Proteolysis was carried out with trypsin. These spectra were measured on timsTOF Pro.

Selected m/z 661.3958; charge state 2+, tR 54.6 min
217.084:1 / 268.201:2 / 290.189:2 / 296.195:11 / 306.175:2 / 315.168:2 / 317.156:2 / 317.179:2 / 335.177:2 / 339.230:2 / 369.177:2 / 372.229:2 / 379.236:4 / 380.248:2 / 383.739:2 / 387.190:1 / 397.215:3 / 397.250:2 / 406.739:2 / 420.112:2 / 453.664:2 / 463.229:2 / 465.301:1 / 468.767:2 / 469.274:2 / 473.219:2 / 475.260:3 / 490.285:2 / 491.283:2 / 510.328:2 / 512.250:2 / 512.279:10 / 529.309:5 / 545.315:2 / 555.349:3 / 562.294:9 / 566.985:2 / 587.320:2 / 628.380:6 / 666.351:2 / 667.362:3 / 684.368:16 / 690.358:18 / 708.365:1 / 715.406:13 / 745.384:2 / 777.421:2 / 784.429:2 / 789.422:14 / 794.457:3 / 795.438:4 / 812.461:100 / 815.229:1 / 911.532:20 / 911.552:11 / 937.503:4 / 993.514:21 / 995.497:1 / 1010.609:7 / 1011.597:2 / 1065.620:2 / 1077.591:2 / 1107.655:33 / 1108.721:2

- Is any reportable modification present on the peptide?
  No, none.

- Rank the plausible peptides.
  1. TIPVVPSVPERK - confident

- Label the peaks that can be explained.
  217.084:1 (?) / 268.201:2 (?) / 290.189:2 (?) / 296.195:11 (internal PVV) / 306.175:2 (?) / 315.168:2 (?) / 317.156:2 (?) / 317.179:2 (?) / 335.177:2 (?) / 339.230:2 (?) / 369.177:2 (?) / 372.229:2 (?) / 379.236:4 (?) / 380.248:2 (?) / 383.739:2 (?) / 387.190:1 (?) / 397.215:3 (?) / 397.250:2 (?) / 406.739:2 (y7²⁺) / 420.112:2 (?) / 453.664:2 (?) / 463.229:2 (?) / 465.301:1 (?) / 468.767:2 (?) / 469.274:2 (?) / 473.219:2 (?) / 475.260:3 (?) / 490.285:2 (?) / 491.283:2 (?) / 510.328:2 (b5) / 512.250:2 (?) / 512.279:10 (y4-NH3) / 529.309:5 (y4) / 545.315:2 (y10-H2O²⁺) / 555.349:3 (?) / 562.294:9 (?) / 566.985:2 (?) / 587.320:2 (?) / 628.380:6 (y5) / 666.351:2 (?) / 667.362:3 (?) / 684.368:16 (?) / 690.358:18 (?) / 708.365:1 (?) / 715.406:13 (y6) / 745.384:2 (?) / 777.421:2 (?) / 784.429:2 (?) / 789.422:14 (?) / 794.457:3 (y7-H2O) / 795.438:4 (y7-NH3) / 812.461:100 (y7) / 815.229:1 (?) / 911.532:20 (y8) / 911.552:11 (?) / 937.503:4 (?) / 993.514:21 (?) / 995.497:1 (?) / 1010.609:7 (y9) / 1011.597:2 (?) / 1065.620:2 (?) / 1077.591:2 (?) / 1107.655:33 (y10) / 1108.721:2 (?)
Apparently also in the isolation window: SELGFVQSQTAR, 2+, precursor 661.84. Ions: b2 (217.084), b4 (387.190), y4 (475.260), y5 (562.294), y6 (690.358), y7 (789.422), y9 (993.514)